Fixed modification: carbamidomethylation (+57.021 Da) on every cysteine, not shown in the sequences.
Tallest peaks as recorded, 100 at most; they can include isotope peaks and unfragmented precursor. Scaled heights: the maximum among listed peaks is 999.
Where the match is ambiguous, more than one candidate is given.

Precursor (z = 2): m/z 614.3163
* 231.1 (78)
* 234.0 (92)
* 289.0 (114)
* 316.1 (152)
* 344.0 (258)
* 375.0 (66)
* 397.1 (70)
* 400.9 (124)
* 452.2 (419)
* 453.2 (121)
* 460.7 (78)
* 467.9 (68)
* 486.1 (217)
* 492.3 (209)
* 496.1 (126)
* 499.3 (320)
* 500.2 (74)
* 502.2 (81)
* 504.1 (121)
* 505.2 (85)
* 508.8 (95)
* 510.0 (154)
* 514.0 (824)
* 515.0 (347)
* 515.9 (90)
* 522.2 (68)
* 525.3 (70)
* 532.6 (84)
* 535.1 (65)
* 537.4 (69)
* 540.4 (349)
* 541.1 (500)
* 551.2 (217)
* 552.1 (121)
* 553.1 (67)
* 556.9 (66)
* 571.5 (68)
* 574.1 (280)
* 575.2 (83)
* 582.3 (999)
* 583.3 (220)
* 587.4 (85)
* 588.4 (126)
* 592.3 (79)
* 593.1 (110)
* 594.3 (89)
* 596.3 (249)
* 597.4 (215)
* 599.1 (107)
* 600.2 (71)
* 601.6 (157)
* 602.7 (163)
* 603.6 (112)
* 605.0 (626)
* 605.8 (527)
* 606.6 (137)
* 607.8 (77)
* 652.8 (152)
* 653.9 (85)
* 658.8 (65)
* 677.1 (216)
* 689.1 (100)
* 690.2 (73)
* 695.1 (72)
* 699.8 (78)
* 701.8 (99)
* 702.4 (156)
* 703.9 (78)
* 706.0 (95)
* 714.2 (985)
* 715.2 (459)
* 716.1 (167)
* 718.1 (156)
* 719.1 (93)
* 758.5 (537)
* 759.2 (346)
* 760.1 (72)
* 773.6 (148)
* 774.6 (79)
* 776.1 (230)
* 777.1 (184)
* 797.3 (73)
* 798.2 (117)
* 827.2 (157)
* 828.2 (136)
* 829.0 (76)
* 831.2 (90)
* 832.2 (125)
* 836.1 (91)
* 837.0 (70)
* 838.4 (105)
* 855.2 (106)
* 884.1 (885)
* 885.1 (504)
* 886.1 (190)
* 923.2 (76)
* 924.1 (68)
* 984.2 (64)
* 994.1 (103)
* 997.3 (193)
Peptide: DDIGLYVFASK, probability 0.99
Modified residues: none
Calculated mass: 1226.6183 Da
Error: -0.2 ppm
Bond coverage: 8 of 10
Observed mass: 1226.618 Da
Fragment annotation: 234.0 y2, 452.2 y4, 551.2 y5, 714.2 y6, 827.2 y7, 884.1 y8, 997.3 y9, 499.3 y9^2+, 344.0 b3, 400.9 b4, 514.0 b5, 677.1 b6, 776.1 b7, 923.2 b8, 994.1 b9, 496.1 b5-H2O, 316.1 a3, 605.0 precursor-H2O^2+, 453.2 y4 isotope, 515.0 b5 isotope, 715.2 y6 isotope, 885.1 y8 isotope

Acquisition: enzyme=trypsin. Fragmented using CID. Fragment masses are of low resolution, good to about 0.5 m/z.